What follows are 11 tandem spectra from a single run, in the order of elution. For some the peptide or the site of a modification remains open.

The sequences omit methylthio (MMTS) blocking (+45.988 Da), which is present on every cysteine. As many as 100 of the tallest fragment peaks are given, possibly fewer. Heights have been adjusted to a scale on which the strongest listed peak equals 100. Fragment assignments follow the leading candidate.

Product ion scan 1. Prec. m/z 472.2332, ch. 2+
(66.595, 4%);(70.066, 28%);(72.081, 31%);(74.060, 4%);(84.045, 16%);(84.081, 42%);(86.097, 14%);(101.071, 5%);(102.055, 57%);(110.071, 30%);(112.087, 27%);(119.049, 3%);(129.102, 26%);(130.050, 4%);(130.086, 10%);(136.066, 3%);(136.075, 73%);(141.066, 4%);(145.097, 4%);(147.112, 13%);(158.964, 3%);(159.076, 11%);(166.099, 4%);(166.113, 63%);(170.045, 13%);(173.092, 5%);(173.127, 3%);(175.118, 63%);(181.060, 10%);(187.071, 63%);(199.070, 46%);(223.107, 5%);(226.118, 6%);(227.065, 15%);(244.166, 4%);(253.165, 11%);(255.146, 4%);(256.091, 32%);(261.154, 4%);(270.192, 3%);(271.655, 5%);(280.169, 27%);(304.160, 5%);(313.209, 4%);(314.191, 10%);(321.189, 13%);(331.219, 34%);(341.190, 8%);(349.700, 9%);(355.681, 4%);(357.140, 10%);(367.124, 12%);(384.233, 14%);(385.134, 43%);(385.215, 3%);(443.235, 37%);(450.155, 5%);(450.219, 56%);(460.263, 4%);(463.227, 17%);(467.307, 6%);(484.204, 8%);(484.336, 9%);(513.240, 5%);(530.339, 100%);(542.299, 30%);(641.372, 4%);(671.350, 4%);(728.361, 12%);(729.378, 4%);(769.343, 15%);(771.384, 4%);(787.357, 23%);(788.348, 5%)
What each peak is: 84.045 a1, 84.081 Imm-K-NH3, 101.071 Imm-Q, 102.055 Imm-E, 112.087 Imm-R-NH3, 175.118 y1, 199.070 a2, 227.065 b2, 313.209 y2-H2O, 314.191 y2-NH3, 331.219 y2, 443.235 y3-NH3, 460.263 y3, 463.227 precursor-H2O^2, 484.204 b4, 769.343 b6
Assignment: (pyro)-QDKEERR
Conf.: unlikely
Neutral mass: 942.452 Da

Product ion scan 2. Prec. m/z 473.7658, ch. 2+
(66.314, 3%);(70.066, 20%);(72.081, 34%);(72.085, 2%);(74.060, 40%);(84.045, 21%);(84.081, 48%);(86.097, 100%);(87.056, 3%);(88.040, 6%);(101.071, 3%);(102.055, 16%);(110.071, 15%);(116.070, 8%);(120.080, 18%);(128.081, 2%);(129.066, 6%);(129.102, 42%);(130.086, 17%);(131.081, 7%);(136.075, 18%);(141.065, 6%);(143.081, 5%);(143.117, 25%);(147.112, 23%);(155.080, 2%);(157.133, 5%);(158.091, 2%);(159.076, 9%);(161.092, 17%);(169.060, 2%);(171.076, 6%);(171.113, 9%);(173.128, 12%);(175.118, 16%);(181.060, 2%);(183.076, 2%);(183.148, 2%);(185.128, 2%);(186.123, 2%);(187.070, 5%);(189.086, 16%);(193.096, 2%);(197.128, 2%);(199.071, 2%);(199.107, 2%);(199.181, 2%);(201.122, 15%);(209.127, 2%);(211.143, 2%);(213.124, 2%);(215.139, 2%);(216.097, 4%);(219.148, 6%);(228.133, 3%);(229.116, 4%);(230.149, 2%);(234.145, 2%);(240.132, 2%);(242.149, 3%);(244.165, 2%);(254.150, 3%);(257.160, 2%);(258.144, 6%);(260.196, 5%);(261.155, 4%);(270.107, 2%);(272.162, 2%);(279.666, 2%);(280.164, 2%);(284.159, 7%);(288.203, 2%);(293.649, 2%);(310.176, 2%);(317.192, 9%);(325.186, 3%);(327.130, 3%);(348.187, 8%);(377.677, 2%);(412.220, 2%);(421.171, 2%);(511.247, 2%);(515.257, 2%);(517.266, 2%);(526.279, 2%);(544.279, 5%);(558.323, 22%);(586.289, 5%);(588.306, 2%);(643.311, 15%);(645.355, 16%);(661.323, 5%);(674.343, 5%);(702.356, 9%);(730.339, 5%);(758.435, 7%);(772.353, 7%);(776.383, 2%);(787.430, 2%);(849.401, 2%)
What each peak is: 70.066 Imm-P, 74.060 a1, 84.081 Imm-K-NH3, 86.097 Imm-L/I, 87.056 Imm-N, 129.102 y1-H2O, 130.086 y1-NH3, 147.112 y1, 161.092 a2, 171.076 b2-H2O, 189.086 b2, 234.145 y2, 279.666 y5^2, 284.159 b3-H2O, 325.186 internal PIN, 348.187 y3, 412.220 internal SPIN, 558.323 y5, 645.355 y6, 758.435 y7
Assignment: TSLSPINSK
Conf.: likely
Neutral mass: 945.517 Da

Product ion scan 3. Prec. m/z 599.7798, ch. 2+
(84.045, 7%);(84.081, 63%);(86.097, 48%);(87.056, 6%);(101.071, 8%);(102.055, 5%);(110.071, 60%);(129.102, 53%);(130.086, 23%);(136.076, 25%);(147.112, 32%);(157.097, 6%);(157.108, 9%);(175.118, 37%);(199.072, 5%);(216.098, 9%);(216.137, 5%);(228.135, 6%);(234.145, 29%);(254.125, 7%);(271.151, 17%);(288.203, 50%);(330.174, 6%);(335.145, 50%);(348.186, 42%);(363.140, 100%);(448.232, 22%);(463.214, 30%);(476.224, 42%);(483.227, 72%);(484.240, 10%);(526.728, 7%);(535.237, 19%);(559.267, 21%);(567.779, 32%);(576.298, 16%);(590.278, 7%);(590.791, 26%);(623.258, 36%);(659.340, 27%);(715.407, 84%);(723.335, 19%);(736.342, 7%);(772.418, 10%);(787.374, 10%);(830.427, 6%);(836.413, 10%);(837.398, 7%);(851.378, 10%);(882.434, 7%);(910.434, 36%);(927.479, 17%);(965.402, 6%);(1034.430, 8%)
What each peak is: 84.045 Imm-Q-NH3, 84.081 Imm-K-NH3, 87.056 Imm-N, 101.071 Imm-Q, 129.102 y1-H2O, 130.086 y1-NH3, 147.112 y1, 216.137 y2-H2O, 234.145 y2, 463.214 y4, 526.728 b9^2, 736.342 b6, 1034.430 b9-H2O
Assignment: KQSMFNNDSK
Conf.: possible
Neutral mass: 1197.545 Da

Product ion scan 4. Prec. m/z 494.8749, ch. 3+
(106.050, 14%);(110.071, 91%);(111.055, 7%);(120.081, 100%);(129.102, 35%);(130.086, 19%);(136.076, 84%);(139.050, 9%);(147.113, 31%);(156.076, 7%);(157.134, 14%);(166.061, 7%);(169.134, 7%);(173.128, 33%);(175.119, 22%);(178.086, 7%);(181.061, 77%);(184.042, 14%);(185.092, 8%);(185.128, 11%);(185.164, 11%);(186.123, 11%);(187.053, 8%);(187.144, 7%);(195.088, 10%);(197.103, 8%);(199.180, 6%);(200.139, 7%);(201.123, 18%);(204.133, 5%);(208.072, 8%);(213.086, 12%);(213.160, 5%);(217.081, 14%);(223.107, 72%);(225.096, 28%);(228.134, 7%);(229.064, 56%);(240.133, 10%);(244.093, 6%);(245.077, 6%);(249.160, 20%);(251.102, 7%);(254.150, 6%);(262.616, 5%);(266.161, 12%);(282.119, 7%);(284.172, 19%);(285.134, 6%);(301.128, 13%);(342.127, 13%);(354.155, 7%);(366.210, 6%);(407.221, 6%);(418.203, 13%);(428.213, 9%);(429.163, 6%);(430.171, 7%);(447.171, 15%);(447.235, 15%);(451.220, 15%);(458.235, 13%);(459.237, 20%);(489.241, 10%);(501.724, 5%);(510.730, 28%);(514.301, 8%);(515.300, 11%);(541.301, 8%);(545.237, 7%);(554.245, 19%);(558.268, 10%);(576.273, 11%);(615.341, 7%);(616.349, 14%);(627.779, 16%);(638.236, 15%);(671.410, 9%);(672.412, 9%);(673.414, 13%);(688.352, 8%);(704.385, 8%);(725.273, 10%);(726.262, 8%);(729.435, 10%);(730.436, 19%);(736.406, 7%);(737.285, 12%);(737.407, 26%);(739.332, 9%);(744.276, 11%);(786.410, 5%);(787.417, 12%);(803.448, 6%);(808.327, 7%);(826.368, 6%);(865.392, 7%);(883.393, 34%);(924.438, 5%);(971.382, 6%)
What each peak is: none
Assignment: unknown
Neutral mass: 1481.603 Da

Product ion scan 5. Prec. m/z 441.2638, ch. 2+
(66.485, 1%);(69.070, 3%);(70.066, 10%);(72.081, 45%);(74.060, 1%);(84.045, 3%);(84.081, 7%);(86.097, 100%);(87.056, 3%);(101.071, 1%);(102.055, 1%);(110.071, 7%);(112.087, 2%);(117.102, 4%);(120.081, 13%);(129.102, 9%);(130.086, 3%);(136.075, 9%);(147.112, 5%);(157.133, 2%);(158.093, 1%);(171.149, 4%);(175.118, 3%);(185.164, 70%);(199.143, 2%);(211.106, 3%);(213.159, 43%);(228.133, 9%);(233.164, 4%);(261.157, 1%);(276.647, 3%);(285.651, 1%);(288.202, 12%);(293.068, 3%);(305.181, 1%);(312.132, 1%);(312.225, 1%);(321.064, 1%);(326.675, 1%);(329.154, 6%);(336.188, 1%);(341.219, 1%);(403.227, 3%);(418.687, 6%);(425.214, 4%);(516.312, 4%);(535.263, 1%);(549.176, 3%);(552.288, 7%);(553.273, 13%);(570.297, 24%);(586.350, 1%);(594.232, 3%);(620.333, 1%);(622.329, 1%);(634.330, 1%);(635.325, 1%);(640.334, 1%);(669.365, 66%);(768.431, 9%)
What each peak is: none
Assignment: no reliable match
Neutral mass: 880.513 Da

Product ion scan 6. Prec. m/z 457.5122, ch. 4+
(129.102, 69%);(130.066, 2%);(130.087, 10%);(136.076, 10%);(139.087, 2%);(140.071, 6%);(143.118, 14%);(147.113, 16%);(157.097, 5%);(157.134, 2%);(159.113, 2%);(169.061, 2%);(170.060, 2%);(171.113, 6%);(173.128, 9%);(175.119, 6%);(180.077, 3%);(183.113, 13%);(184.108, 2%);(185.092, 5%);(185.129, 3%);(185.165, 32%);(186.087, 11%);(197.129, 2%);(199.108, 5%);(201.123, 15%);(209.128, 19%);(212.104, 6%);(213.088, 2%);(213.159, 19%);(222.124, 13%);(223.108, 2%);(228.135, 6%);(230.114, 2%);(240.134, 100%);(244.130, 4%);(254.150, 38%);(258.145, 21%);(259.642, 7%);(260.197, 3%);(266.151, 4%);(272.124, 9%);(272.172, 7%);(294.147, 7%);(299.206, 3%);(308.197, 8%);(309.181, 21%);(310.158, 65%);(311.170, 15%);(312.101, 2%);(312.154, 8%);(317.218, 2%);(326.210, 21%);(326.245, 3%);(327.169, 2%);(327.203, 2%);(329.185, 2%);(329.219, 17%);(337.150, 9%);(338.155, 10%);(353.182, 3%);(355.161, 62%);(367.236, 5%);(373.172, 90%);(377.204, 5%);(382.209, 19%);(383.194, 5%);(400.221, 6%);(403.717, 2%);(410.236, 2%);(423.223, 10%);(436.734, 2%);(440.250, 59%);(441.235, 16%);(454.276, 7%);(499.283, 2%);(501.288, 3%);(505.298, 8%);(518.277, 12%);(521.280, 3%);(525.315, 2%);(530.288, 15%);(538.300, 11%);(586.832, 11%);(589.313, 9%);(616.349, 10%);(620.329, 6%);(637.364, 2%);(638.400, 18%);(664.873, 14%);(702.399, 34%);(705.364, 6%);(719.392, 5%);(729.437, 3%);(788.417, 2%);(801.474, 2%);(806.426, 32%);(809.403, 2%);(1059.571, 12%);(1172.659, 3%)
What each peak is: none
Assignment: not identified
Neutral mass: 1826.020 Da

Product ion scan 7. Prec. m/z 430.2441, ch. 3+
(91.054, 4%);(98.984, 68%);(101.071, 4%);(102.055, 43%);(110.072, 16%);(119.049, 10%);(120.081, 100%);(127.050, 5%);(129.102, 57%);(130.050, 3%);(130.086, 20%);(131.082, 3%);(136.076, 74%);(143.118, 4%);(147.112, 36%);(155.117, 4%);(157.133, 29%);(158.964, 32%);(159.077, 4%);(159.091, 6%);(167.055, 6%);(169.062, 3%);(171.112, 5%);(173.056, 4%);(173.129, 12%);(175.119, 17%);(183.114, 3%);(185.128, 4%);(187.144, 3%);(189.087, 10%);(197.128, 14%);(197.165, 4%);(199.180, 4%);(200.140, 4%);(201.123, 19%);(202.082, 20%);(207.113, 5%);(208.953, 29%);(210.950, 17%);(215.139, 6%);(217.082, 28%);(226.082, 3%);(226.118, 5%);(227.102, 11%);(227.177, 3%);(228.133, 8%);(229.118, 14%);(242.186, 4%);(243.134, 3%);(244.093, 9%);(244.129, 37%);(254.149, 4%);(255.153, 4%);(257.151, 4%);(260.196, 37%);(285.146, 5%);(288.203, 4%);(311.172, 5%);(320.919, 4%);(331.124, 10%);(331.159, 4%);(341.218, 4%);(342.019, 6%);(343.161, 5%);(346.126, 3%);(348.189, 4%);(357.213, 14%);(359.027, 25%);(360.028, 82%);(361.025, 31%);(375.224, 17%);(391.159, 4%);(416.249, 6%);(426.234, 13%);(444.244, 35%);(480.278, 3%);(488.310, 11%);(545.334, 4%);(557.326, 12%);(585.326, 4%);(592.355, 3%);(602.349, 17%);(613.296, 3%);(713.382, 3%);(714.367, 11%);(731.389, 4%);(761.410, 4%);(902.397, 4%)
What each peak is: none
Assignment: no reliable match
Neutral mass: 1287.710 Da

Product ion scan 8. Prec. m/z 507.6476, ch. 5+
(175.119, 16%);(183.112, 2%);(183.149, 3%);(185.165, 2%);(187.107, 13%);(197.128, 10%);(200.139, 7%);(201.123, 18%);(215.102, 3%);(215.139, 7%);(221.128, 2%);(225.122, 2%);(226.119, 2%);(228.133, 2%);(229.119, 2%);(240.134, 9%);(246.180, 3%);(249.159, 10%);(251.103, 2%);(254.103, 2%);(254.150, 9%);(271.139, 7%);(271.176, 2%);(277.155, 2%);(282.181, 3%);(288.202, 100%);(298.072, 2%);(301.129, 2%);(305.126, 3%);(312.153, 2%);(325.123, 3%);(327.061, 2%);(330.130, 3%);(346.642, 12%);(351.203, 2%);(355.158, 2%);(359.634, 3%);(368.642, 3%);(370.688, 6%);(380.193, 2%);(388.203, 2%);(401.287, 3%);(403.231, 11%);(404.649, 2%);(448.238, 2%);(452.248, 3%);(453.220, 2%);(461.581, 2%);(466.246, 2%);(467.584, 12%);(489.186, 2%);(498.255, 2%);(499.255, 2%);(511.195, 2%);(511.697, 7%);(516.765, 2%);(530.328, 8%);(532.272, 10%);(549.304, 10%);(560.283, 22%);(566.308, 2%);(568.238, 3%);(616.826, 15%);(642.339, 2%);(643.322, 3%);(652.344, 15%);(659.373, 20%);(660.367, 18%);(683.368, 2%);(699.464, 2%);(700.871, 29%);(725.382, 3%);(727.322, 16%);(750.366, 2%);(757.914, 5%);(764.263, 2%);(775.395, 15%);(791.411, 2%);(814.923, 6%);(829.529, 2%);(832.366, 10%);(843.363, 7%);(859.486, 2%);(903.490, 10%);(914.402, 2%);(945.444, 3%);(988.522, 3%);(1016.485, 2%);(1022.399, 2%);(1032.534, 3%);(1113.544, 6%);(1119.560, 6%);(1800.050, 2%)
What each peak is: none
Assignment: no reliable match
Neutral mass: 2533.202 Da

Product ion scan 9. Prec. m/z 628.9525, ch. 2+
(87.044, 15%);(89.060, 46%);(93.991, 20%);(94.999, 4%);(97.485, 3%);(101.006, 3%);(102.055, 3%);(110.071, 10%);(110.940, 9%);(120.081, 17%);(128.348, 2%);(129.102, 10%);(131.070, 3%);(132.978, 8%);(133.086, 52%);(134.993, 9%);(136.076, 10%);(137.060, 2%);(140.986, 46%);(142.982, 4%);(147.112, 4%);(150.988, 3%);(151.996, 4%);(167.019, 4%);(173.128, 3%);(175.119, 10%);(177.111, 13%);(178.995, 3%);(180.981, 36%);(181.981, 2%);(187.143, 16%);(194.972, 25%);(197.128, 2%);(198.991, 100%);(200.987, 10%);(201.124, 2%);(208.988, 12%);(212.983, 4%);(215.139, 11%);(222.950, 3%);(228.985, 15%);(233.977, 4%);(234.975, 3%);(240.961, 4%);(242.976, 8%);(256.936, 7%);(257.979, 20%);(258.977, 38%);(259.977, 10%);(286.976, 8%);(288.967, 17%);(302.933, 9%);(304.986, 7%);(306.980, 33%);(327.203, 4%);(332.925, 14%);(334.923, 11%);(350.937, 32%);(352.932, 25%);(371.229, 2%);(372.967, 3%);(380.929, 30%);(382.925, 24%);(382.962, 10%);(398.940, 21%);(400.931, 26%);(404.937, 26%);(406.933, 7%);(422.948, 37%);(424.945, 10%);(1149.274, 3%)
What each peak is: none
Assignment: no confident match
Neutral mass: 1255.890 Da

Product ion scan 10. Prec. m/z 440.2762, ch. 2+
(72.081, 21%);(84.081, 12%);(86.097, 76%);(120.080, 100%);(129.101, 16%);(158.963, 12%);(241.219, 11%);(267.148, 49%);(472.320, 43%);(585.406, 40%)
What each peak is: 86.097 Imm-L/I, 120.080 Imm-F, 267.148 a2, 472.320 y4, 585.406 y5
Assignment: FFIALLR
Conf.: possible
Neutral mass: 878.538 Da

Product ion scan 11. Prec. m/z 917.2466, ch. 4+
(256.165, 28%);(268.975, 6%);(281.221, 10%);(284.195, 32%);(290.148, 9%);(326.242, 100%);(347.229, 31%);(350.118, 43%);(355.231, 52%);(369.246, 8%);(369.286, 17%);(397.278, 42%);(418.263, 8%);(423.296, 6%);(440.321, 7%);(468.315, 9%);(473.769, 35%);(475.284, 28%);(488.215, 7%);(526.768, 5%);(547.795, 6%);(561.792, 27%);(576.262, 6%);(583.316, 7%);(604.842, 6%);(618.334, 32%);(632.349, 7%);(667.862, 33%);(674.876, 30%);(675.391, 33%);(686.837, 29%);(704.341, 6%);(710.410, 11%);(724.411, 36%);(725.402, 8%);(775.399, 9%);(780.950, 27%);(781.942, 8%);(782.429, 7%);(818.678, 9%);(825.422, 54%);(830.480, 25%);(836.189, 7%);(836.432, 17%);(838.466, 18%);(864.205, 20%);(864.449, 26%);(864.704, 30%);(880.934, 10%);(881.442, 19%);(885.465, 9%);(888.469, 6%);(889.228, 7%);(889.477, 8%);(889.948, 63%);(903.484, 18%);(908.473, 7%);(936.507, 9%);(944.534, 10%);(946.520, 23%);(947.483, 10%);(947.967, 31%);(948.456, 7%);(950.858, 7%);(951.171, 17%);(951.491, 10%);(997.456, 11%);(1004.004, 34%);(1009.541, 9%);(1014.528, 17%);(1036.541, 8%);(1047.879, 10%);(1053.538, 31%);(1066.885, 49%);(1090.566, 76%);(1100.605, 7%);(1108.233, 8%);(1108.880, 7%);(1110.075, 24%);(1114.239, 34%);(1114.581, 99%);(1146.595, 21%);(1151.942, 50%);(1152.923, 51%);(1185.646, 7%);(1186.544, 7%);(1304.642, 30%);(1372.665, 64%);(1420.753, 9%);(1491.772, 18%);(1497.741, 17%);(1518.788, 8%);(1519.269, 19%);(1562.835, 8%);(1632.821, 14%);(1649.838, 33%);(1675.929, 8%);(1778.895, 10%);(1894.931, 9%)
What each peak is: none
Assignment: none found
Neutral mass: 3664.957 Da

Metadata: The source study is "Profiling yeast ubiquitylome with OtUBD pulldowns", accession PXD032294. The sample originates from Saccharomyces cerevisiae. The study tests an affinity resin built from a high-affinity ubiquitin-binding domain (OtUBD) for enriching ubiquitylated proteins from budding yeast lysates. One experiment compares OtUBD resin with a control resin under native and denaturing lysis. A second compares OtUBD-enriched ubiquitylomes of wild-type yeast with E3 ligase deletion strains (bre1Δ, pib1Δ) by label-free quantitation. The sample: material: whole cell lysate, affinity pulldown eluate; medium: YPD; time: mid-exponential phase. Proteolytic enzyme: trypsin. Instrument | Q Exactive.